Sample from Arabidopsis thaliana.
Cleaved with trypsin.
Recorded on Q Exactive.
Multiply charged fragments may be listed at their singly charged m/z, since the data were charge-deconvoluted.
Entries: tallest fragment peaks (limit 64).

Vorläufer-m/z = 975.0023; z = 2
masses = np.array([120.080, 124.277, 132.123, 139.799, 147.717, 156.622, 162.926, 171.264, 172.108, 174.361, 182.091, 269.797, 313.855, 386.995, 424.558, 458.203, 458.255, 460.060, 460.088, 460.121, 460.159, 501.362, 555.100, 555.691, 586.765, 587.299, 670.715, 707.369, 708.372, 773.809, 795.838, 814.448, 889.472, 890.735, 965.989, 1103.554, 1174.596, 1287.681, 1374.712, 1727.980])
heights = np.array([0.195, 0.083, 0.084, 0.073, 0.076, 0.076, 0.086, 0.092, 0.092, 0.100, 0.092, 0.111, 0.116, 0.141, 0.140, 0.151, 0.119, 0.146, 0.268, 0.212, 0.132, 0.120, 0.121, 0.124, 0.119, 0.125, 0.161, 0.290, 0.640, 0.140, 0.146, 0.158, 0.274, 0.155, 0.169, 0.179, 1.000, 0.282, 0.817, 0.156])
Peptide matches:
- QAFEVSLADVSQTQLQGK - 90%
Elemental formula: C84H137N23O30; Monoisotopic mass: 1947.9902 Da; Error: -0.1 ppm; Backbone bonds with an ion: 5 of 17; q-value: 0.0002; Taxon: Arabidopsis thaliana; Neutral mass: 1947.990 Da; Order not fixed by the main ion series: Q1-V5, D9-V10, S11-K18
Peak annotations: 1174.596 -> y11 | 1374.712 -> y13 | 1287.681 -> y12 | 889.472 -> y8 | 120.080 -> Imm-F | 1103.554 -> y10 | 965.989 -> precursor-H2O 2+ | 458.203 -> b4-H2O | 182.091 -> b2-H2O | 172.108 -> a2